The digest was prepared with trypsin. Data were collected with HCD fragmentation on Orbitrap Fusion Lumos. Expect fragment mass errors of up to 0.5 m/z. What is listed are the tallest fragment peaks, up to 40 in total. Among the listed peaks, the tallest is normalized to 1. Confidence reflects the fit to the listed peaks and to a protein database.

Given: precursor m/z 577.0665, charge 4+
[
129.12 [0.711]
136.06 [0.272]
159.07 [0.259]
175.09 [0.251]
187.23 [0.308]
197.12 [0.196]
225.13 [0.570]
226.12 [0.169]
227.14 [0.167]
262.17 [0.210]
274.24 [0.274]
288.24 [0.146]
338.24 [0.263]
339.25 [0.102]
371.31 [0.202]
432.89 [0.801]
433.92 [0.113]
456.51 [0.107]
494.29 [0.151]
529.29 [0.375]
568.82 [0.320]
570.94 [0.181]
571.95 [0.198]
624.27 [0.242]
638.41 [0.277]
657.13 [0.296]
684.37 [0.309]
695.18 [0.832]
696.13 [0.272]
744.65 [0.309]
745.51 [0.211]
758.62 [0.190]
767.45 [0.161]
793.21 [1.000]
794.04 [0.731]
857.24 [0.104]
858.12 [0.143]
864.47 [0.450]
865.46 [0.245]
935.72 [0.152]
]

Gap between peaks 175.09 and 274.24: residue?
The observed gap, 99.15, agrees with the residue mass of valine (V), 99.07.

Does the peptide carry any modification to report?
Negative.

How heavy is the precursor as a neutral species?
M = (m/z − 1.00728) × 4 = 2304.237 Da.

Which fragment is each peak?
mz,ion
175.09,y1
197.12,a2
225.13,b2
274.24,y2
338.24,b3
494.29,b5
529.29,y14 3+
571.95,y15 3+
695.18,y12 2+ or b13 2+
744.65,y13 2+
793.21,y14 2+
857.24,y15 2+

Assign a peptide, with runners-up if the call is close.
SHLVGVKPVEADRANMVVEVR - very high, 99%

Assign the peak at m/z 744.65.
m/z 744.65 is y13 2+: the last 13 residues (VEADRANMVVEVR), charge 2+.